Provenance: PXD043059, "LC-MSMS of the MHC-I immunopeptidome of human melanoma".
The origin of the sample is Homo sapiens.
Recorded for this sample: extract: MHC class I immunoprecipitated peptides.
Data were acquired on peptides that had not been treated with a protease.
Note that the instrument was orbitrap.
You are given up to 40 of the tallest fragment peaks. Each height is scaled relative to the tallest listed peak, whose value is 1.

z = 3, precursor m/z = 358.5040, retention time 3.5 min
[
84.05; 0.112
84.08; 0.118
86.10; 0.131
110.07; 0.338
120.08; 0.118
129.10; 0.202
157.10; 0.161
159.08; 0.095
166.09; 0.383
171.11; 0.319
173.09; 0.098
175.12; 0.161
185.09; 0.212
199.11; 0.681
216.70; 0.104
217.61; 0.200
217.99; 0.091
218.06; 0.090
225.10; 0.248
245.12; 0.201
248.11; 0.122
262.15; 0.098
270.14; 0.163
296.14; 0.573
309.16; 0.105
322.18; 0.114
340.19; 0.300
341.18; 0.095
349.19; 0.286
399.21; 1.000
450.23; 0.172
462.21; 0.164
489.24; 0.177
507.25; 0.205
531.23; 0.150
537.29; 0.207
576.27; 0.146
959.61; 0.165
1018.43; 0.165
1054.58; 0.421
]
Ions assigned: {"110.07": "immonium H", "175.12": "y1", "225.10": "b2", "245.12": "y2-NH3", "262.15": "y2", "296.14": "b3", "349.19": "y3", "450.23": "y4", "462.21": "b5-H2O", "489.24": "y5-H2O", "507.25": "y5", "576.27": "y6-H2O"}
Rank 1: HSAPSSGTSSR
Probability correct: 0.99
Not ruled out: nothing close
Molecular formula: C41H68N16O18 | Calculated mass: 1072.4897 Da | Cleavages seen: 7 of 10 | From protein: Kinesin-like protein KIFC3 (KIFC3, Q9BVG8) | Protein's organism: Homo sapiens | Order not shown by the fragments: H1-S2, P4-S6